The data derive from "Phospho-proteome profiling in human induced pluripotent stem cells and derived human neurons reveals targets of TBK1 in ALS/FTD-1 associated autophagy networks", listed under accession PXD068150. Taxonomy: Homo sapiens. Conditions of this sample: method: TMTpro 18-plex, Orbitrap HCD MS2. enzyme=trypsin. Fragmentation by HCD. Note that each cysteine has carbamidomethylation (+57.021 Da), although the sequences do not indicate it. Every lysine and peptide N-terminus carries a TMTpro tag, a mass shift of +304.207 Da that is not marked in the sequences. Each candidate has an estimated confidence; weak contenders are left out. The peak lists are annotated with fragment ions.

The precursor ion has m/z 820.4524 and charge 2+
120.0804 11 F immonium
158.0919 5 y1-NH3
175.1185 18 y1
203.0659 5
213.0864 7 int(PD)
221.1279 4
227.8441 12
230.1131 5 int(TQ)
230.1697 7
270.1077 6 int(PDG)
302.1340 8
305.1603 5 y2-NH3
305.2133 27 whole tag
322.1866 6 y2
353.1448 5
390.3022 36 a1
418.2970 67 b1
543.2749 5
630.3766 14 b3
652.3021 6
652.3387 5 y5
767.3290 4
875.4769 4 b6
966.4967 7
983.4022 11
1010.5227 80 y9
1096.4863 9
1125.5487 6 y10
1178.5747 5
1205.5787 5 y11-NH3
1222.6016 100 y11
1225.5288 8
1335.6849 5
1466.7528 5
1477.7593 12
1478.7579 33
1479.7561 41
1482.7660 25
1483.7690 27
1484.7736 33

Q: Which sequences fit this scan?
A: LPDGTSLTQTFR
Confidence in the match: very strong

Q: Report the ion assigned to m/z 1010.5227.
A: The ion y9 gives the peak at m/z 1010.5227; it corresponds to the last 9 residues (GTSLTQTFR), charge 1+.

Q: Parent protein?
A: UBX domain-containing protein 1 (UBXN1, Q04323), residues 220 to 231.